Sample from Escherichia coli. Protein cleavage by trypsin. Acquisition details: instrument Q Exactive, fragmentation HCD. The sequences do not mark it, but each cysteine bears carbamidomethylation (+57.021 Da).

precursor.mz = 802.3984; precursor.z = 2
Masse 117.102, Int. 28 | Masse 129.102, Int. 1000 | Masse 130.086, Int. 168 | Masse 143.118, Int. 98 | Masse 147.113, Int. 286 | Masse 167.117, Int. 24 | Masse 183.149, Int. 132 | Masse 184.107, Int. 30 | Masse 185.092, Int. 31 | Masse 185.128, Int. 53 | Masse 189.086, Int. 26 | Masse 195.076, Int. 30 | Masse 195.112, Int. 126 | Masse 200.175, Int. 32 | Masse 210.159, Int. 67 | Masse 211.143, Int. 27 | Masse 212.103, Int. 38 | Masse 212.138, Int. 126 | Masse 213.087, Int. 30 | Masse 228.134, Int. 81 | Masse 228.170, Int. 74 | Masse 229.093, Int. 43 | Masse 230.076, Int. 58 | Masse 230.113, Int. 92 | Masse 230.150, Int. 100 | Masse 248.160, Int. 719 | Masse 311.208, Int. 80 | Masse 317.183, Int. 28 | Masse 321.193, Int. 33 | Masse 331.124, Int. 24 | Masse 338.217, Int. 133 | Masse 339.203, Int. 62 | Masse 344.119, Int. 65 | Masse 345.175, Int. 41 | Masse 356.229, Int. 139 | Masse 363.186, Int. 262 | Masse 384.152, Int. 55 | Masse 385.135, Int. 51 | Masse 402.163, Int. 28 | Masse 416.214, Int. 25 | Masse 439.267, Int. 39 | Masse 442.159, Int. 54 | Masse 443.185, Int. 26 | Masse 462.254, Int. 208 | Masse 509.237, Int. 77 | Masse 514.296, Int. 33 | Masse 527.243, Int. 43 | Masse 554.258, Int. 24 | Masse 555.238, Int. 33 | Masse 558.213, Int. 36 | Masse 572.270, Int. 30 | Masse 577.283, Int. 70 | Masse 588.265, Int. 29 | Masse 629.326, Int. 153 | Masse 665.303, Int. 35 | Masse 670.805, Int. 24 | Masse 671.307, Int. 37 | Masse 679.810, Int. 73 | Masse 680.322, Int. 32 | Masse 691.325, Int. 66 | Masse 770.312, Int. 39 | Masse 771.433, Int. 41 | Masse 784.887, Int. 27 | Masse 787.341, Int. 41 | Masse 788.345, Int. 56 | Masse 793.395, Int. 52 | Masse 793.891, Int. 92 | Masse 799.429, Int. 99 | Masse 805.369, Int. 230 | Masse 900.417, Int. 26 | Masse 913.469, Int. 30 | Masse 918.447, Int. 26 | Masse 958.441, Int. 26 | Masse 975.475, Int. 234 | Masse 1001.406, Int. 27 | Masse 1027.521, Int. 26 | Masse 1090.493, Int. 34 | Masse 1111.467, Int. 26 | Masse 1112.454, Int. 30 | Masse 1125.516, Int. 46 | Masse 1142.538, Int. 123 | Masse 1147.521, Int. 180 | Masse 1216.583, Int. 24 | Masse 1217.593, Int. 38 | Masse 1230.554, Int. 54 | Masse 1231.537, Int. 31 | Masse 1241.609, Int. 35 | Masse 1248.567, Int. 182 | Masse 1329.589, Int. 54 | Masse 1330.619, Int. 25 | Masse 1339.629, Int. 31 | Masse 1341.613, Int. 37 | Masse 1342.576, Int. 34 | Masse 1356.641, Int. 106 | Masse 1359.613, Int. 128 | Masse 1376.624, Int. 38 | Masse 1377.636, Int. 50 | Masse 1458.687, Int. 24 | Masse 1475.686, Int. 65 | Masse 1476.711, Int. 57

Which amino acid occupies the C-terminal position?
Lysine, K.

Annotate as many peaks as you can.
y1 +K: 147.113
y2 +T: 248.160
y3 +D: 363.186
y4 +V: 462.254
y5 +D: 577.283
y6 +N: 691.325
y7 +N: 805.369
y8 +I: 918.447
y9 +G: 975.475
y10 +D: 1090.493
y11 +G: 1147.521
y12 +T: 1248.567
y13 +Q: 1376.624
y14 +V: 1475.686
b2 +KV: 228.170
b3 +Q: 356.229
b5 +TG: 514.296
b6 +D: 629.326
b8 +GI: 799.429
b9 +N: 913.469
b10 +N: 1027.521
b11 +D: 1142.538
b12 +V: 1241.609
b13 +D: 1356.641
y1-18: 129.102
y1-17: 130.086
y2-18: 230.150
y3-18: 345.175
y7-17: 788.345
y9-17: 958.441
y12-18: 1230.554
y12-17: 1231.537
y13-17: 1359.613
y13-18^2: 679.810
b2-18: 210.159
b2-17: 211.143
b3-18: 338.217
b3-17: 339.203
b4-18: 439.267
b11-17: 1125.516
a2: 200.175
a8: 771.433
parent-18^2: 793.395
parent-17^2: 793.891
internal QT-18: 212.103
internal VQ: 228.134
internal NN: 229.093
internal ND: 230.076
internal QT: 230.113
internal TGDG: 331.124
internal NND: 344.119
internal QTGD: 402.163
internal NNDV: 443.185
y13 iso1: 1377.636

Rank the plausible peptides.
KVQTGDGINNDVDTK
How sure: very strong
Alternative assignments: none

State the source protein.
Uncharacterized protein YbgS (ybgS, P0AAV6), residues 106 to 120.

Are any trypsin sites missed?
Total missed: 1 (after K1).

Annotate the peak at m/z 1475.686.
The peak at m/z 1475.686 comes from y14, that is, the last 14 residues (VQTGDGINNDVDTK), charge 1+.